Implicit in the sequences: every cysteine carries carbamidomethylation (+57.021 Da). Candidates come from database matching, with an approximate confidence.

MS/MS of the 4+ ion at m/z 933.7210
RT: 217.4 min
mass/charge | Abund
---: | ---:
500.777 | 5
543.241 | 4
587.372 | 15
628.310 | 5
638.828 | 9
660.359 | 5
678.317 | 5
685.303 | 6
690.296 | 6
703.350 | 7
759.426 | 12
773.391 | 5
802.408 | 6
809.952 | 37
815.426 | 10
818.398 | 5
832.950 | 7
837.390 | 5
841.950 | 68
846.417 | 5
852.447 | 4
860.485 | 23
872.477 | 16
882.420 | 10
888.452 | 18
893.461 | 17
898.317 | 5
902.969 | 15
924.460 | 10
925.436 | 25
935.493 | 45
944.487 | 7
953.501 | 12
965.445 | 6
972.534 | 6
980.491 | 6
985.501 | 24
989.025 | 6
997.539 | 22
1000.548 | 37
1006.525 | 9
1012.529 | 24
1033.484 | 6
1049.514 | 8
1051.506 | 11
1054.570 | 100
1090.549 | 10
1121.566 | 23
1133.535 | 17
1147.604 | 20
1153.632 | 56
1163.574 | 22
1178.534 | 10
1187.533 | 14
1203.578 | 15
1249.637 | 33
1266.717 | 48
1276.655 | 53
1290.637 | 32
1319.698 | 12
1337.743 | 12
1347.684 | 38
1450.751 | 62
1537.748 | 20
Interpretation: IGLFRPGMQFEATDQATGEPM(+15.99)TALVGHTVLEATAR [99%]
Elemental formula: C162H259N45O52S2; Theoretical neutral mass: 3730.8447 Da; Mass error: +2.7 ppm; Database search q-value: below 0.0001; Protein: Rhoptry protein 4 (ROP4, Q5Y808); Location: 265-299; Taxon: Toxoplasma gondii
Annotation: 500.777 [b9^2], 587.372 [b5], 638.828 [b11^2], 660.359 [y6], 690.296 [PGMQFE internal], 759.426 [y7], 773.391 [b14-H2O^2], 809.952 [y16-CH4SO^2], 832.950 [y16-H2O^2], 841.950 [y16^2], 846.417 [b15^2], 860.485 [y8], 872.477 [b8], 953.501 [y19-CH4SO^2], 985.501 [y19^2], 997.539 [y9], 1000.548 [b9], 1012.529 [y20-NH3^2], 1054.570 [y10], 1147.604 [b10], 1153.632 [y11], 1266.717 [y12], 1276.655 [b11], 1319.698 [a12], 1337.743 [y13], 1347.684 [b12]

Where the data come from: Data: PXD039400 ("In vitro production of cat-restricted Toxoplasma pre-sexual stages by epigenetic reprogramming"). Species in the dataset: Homo sapiens and Toxoplasma gondii RH. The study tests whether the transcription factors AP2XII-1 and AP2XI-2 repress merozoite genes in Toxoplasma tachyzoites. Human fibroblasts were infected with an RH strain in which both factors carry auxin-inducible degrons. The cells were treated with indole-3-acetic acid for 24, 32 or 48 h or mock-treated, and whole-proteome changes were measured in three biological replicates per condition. Conditions of this sample: strain: RH AP2XII-1 mAID / AP2XI-2 mAID; material: infected human foreskin fibroblast cells; genotype: AP2XII-1 and AP2XI-2 conditional double knockdown (auxin-inducible degron); treatment: indole-3-acetic acid (AP2 depletion); time: 48 h; medium: DMEM with 10% fetal bovine serum. Proteins were cut into peptides with trypsin. The instrument in this experiment was Q Exactive HF.